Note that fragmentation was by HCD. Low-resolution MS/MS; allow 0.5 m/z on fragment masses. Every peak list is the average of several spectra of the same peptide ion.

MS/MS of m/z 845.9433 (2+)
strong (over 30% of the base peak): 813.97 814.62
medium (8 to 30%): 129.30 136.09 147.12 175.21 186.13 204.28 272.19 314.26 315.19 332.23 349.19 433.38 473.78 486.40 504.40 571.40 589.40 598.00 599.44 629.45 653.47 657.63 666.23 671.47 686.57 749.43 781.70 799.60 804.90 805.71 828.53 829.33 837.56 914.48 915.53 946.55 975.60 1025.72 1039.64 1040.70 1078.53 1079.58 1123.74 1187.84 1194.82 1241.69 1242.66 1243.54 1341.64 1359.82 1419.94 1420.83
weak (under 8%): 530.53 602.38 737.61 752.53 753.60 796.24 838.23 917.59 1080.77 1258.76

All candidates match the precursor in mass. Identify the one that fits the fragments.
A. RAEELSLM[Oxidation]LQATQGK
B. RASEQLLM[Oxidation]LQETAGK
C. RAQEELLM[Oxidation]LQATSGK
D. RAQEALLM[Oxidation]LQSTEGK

A (RAEELSLM[Oxidation]LQATQGK). Ion types: b and y; matched: 16 for A, 3 for B, 2 for C and 3 for D.

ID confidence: 99%
Peak annotations:
147.12 → y1
204.28 → y2
332.23 → y3
433.38 → y4
504.40 → y5
486.40 → b4
599.44 → b5
686.57 → b6
799.60 → b7
946.55 → b8
530.53 → b9++
1258.76 → b11
1359.82 → b12
314.26 → y3-H2O
1241.69 → b11-NH3
571.40 → a5
129.30 → a1 or y1-H2O
1187.84 → b10 or y11-H2O